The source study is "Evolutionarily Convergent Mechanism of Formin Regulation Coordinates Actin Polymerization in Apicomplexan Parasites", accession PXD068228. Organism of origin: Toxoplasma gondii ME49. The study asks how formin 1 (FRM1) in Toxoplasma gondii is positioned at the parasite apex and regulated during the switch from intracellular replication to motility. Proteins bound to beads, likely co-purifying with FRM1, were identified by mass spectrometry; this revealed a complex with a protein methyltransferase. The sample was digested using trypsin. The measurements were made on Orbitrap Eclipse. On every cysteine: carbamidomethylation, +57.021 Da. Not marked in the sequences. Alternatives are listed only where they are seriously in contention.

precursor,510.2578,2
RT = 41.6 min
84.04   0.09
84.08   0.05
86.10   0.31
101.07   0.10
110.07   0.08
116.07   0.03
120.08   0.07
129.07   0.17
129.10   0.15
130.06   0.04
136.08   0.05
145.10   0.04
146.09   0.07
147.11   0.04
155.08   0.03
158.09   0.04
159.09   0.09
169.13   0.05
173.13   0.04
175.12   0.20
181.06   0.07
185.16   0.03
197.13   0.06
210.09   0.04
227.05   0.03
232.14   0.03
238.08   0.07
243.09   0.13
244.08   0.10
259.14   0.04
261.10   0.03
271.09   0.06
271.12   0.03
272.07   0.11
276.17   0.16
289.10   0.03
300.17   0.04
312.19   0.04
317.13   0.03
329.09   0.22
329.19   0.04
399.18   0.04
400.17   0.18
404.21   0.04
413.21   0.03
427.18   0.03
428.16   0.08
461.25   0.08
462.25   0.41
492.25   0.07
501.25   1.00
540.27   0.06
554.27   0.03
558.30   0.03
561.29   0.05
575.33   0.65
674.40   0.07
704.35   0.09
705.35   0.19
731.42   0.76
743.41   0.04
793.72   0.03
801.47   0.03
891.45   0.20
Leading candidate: QCGVLWTR
Estimated confidence: firm, 99%
Close rivals: n/a
Monoisotopic mass: 1018.5018 Da
Share of listed intensity explained: 65%
Cleavages seen: 7 of 7
From protein: Transmembrane protein (TGME49_305270, S8GG18)
Species: Toxoplasma gondii
Marked peaks: 501.25 = p-H2O 2+; 731.42 = y6; 575.33 = y4; 462.25 = y3; 86.10 = imm(L/I); 329.09 = b3-NH3; 175.12 = y1; 891.45 = y7; 276.17 = y2; 272.07 = b2-NH3; 101.07 = a1; 84.04 = imm(Q-NH3); 159.09 = imm(W); 428.16 = b4-NH3; 674.40 = y5; 271.09 = b2-H2O; 259.14 = y2-NH3; 158.09 = y1-NH3; 300.17 = int(LW); 558.30 = y4-NH3; 289.10 = b2; 427.18 = b4-H2O; 317.13 = int(CGV); 261.10 = a2